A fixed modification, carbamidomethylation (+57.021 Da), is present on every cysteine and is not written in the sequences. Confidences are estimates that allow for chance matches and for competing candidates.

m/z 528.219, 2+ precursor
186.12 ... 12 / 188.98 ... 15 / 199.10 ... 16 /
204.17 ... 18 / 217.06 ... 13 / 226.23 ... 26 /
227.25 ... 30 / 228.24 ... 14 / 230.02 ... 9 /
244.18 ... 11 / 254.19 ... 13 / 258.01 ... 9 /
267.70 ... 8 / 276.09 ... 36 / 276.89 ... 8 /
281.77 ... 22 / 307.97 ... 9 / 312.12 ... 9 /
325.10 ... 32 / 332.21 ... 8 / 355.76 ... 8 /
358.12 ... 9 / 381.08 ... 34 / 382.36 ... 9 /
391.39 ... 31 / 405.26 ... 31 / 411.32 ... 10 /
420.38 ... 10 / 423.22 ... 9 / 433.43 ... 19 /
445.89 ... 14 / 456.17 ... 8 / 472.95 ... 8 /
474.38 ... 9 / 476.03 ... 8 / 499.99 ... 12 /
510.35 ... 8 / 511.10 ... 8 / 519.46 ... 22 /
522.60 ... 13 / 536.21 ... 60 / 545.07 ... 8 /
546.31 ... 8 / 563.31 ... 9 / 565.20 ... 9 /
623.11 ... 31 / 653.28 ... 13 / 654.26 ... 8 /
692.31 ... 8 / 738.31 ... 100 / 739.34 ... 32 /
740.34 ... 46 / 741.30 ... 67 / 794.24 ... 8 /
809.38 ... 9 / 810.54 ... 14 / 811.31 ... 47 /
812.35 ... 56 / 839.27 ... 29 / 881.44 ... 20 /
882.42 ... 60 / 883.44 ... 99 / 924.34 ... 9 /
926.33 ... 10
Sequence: ESTN[+0.9840]SMETR - secure, 99%
Molecular formula: C39H66N12O20S | Intensity explained: 32% | Cleavages seen: 8 of 8 | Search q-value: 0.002 | Source protein: Prefoldin subunit 3 (Vbp1, P61759) | Protein positions: 95-103 | Protein's organism: Mus musculus | Measured neutral mass: 1054.423 Da
Assignments: {"a2": 188.98, "b2-H2O": 199.10, "b2": 217.06, "y2": 276.09, "y5++": 312.12, "y3": 405.26, "y7++": 420.38, "precursor-H2O++": 519.46, "y4": 536.21, "y5": 623.11, "y6": 738.31, "y6 iso1": 739.34, "y7": 839.27, "b8": 881.44, "y8": 926.33}

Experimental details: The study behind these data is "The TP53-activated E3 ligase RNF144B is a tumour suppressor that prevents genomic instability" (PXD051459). The biological source of the sample is Mus musculus. Sample conditions: material: oncogene-expressing (E1A, HRas G12V) mouse embryonic fibroblasts; genotype: control shRNA (Renilla); medium: DMEM with 10% FBS. Proteins were subjected to digestion with trypsin. Mass spectrometer: Orbitrap Eclipse. Fragmentation method: HCD. Fragments were measured at unit resolution, so match them within 0.5 m/z.